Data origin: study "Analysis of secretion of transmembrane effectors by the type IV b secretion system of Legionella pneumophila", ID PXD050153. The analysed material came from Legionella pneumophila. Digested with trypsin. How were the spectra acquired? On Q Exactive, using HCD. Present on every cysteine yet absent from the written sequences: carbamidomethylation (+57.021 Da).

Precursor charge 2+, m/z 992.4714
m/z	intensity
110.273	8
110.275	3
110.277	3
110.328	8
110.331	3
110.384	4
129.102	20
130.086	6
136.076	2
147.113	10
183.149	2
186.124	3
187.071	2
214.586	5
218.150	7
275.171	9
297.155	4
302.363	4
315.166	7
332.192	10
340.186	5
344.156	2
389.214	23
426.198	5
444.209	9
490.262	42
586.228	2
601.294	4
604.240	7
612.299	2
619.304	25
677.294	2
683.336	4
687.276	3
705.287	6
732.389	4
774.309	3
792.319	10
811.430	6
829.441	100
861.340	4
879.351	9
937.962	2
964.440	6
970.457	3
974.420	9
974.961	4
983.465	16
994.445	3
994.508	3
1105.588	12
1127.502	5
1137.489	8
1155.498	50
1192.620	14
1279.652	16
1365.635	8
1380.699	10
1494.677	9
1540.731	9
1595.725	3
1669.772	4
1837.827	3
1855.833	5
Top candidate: KGEECTSSIYPIETGGGAK [99%]
Calculated monoisotopic mass: 1982.9255 Da
Error: +1.4 ppm
Explained intensity: 88%
Cleavages seen: 17 of 18
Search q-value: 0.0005
Observed mass: 1982.928 Da
Stretches of unproven order: I9-Y10
What each peak is:
y1 +K 147.11
y2 +A 218.15
y3 +G 275.17
y4 +G 332.19
y5 +G 389.21
y6 +T 490.26
y7 +E 619.30
y8 +I 732.39
y9 +P 829.44
y11 +IY 1105.59
y12 +S 1192.62
y13 +S 1279.65
y14 +T 1380.70
y15 +C 1540.73
y16 +E 1669.77
y18 +GE 1855.83
b2 +KG 186.12
b3 +E 315.17
b4 +E 444.21
b5 +C 604.24
b6 +T 705.29
b7 +S 792.32
b8 +S 879.35
b10 +IY 1155.50
b12 +PI 1365.64
b13 +E 1494.68
b14 +T 1595.73
b18 1837.83
y1-18 129.10
y1-17 130.09
y7-18 601.29
y9-18 811.43
b3-18 297.16
b4-18 426.20
b5-18 586.23
b6-18 687.28
b7-18 774.31
b8-18 861.34
b9-18 974.42
b10-18 1137.49
a6 677.29
a10 1127.50
precursor-18^2+ 983.47
internal GE 187.07
internal PIE 340.19
imm Y 136.08